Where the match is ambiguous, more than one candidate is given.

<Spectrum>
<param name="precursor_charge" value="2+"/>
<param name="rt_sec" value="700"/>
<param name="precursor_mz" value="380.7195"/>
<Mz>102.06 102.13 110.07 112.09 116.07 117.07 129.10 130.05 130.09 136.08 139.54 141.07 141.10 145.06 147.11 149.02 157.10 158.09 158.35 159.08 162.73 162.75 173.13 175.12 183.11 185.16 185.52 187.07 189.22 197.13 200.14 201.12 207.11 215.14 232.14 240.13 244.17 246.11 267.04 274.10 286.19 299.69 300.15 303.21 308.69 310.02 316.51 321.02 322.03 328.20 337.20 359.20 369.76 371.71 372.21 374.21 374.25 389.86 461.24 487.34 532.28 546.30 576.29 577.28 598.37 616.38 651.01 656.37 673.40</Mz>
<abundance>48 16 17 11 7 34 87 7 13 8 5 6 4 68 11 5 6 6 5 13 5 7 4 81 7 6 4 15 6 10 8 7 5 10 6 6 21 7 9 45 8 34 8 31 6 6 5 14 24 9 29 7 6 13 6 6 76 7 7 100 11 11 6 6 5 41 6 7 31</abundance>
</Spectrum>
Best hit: SGELAKR
Chance of being right: 99%
Close rivals: none
Chemical formula: C31H57N11O11 | Theoretical neutral mass: 759.4239 Da | Precursor error: +0.7 ppm | Explained intensity: 65% | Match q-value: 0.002 | Neutral mass: 759.424 Da
Ion assignments: 175.12 y1+, 303.21 y2+, 374.25 y3+, 487.34 y4+, 244.17 y4++, 616.38 y5+, 308.69 y5++, 673.40 y6+, 337.20 y6++, 145.06 b2+, 274.10 b3+, 158.09 y1-NH3+, 286.19 y2-NH3+, 598.37 y5-H2O+, 299.69 y5-H2O++, 656.37 y6-NH3+, 328.20 y6-H2O++, 117.07 a2+, 246.11 a3+, 371.71 precursor-H2O++, 372.21 precursor-NH3++, 159.08 int GE-CO, 187.07 int GE, 200.14 int AK, 300.15 int GEL, 102.06 imm. E, 112.09 imm. R-NH3

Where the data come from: Source species: Homo sapiens. Proteins were cut into peptides with trypsin. Instrument used: Orbitrap Exploris 240. Fragmentation used: HCD.